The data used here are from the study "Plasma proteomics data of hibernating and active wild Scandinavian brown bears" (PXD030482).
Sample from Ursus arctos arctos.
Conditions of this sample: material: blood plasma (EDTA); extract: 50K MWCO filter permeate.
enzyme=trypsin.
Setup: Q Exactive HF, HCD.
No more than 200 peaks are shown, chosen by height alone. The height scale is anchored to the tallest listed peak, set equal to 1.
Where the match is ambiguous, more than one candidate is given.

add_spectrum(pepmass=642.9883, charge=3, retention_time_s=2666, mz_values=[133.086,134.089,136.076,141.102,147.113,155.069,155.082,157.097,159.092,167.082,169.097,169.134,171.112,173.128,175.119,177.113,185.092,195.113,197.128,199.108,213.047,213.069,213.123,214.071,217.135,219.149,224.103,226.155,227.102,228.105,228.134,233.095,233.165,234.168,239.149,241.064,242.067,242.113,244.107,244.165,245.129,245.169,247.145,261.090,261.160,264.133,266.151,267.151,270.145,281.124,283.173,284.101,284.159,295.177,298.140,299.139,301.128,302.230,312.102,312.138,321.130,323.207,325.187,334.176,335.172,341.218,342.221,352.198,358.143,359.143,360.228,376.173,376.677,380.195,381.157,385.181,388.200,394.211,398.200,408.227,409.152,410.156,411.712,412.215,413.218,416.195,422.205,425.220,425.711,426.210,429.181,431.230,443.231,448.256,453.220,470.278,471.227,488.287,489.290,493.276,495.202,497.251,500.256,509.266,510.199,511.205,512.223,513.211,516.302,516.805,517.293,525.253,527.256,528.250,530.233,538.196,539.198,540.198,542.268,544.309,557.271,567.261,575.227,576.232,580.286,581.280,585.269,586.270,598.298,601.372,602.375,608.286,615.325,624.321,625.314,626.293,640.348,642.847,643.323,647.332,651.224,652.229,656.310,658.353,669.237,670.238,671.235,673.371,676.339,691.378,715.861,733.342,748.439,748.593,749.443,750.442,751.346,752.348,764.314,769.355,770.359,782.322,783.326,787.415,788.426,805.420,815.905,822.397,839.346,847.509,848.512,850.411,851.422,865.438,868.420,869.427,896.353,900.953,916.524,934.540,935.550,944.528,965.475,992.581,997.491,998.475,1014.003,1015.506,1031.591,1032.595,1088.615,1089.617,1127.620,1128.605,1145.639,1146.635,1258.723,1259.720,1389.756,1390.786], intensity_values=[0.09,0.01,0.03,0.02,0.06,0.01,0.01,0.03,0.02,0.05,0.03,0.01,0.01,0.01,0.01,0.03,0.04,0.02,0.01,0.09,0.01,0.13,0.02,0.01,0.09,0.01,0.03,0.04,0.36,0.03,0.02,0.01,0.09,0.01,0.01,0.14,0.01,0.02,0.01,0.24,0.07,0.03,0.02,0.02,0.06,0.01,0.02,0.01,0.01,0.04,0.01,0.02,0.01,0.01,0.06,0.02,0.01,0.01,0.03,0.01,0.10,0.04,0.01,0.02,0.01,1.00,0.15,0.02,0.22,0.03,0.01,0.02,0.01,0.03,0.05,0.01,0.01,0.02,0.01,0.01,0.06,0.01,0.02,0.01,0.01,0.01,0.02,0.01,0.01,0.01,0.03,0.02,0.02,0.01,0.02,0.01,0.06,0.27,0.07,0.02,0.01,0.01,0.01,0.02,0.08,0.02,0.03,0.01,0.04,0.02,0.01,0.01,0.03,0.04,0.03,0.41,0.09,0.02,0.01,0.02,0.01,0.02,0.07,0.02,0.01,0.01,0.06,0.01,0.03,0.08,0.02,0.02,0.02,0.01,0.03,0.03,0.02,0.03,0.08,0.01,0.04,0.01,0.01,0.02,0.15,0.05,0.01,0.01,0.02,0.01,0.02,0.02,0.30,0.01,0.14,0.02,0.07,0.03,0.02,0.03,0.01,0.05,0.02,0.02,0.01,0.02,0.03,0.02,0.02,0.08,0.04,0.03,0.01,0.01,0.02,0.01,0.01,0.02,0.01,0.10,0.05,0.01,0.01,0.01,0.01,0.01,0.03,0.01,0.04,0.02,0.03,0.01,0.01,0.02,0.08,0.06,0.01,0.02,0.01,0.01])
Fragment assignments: 341.218 is y3; 538.196 is b5; 227.102 is PE internal; 748.439 is y6; 488.287 is y4; 244.165 is y2; 358.143 is PEM internal; 669.237 is b6; 342.221 is y3+i; 241.064 is b2; 749.443 is y6+i; 213.069 is a2; 934.540 is y8; 217.135 is FP-28 internal; 539.198 is b5+i; 199.108 is PE-28 internal; 233.165 is FI-28 internal; 601.372 is y5; 847.509 is y7; 510.199 is a5; 1145.639 is y11; 489.290 is y4+i; 245.129 is FP internal; 409.152 is b4; 298.140 is APE internal; 585.269 is PEMLGG internal; 261.160 is FI internal; 471.227 is PEML internal; 147.113 is y1; 1146.635 is y11+i; 670.238 is b6+i; 782.322 is b7; 167.082 is PS-18 internal; 381.157 is a4; 935.550 is y8+i; 226.155 is y2-18; 1031.591 is y9; 323.207 is y3-18; 516.302 is y9^2; 651.224 is b6-18; 185.092 is PS internal; 848.512 is y7+i; 528.250 is PEMLG internal; 312.102 is b3; 224.103 is GPS-18 internal; 169.097 is PA internal; 228.105 is PE internal+i; 359.143 is PEM internal+i; 1088.615 is y10; 245.169 is y2+i; 429.181 is APEM internal; 157.097 is PS-28 internal; 247.145 is VF internal; 266.151 is PAP internal; 431.230 is PSVF internal; 602.375 is y5+i; 516.805 is y9^2+i; 783.326 is b7+i; 141.102 is PA-28 internal; 511.205 is a5+i; 839.346 is b8; 750.442 is y6+2i; 1259.720 is y12+i; 261.090 is EM internal; 195.113 is PP internal; 1032.595 is y9+i; 242.113 is GPS internal; 540.198 is b5+2i; 764.314 is b7-18; 228.134 is LGG internal; 544.309 is PSVFI internal; 334.176 is SVF internal; 1128.605 is y11-17; 1258.723 is y12; 408.227 is FIF internal; 1089.617 is y10+i; 470.278 is y4-18; 691.378 is PSVFIF internal; 410.156 is b4+i; 219.149 is VF-28 internal; 234.168 is FI-28 internal+i; 360.228 is VFI internal; 214.071 is a2+i; 242.067 is b2+i; 171.112 is y3^2; 155.082 is GP internal; 233.095 is EM-28 internal; 671.235 is b6+2i; 1127.620 is y11-18; 1389.756 is y13; 325.187 is LGGP internal; 652.229 is b6-18+i; 586.270 is PEMLGG internal+i; 284.159 is PSV internal; 916.524 is y8-18
Ranked matches:
- C(pyrocam)PAPEMLGGPSVFIFPPK (prob. 75%)
Neutral mass: 1925.943 Da